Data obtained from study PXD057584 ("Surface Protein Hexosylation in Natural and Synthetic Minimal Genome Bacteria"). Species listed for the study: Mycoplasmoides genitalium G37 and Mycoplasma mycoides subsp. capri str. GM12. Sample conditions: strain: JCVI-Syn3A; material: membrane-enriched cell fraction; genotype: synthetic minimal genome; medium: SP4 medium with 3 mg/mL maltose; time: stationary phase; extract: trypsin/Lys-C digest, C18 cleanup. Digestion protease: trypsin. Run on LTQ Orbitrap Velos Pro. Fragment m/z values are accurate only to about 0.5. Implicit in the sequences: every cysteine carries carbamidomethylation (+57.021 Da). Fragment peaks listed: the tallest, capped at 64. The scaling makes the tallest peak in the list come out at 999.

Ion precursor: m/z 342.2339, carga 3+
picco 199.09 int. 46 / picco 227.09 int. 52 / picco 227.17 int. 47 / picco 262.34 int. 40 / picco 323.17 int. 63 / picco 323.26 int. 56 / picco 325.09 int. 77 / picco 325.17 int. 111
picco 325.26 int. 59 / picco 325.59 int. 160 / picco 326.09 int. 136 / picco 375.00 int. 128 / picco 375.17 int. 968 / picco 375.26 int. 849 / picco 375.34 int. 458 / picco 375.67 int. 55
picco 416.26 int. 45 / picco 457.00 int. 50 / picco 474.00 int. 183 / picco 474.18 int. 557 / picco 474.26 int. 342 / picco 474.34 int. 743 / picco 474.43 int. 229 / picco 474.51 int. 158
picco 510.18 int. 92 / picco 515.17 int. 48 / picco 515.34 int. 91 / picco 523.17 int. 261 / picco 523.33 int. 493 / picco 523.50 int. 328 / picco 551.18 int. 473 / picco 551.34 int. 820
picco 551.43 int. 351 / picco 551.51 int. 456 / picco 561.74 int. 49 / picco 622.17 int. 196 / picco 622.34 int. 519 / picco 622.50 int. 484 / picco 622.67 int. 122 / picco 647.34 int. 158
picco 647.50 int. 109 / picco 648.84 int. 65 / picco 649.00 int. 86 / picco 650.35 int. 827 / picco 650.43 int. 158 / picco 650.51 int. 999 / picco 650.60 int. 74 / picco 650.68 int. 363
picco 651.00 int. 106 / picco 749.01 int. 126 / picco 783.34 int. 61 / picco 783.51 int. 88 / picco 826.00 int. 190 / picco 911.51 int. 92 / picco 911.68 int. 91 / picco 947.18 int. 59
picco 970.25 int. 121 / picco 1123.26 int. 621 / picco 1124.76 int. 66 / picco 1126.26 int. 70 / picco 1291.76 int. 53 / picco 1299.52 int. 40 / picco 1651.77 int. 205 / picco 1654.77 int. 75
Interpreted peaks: b4++ 227.09, b6++ 325.59, y3 375.17, b7++ 375.67, y4 474.34, b5 551.34, b6 650.51, y7 783.51, y8 911.51
Sequences that fit: {"IKLPVVVTR": "uncertain"}
Observed mass: 1023.680 Da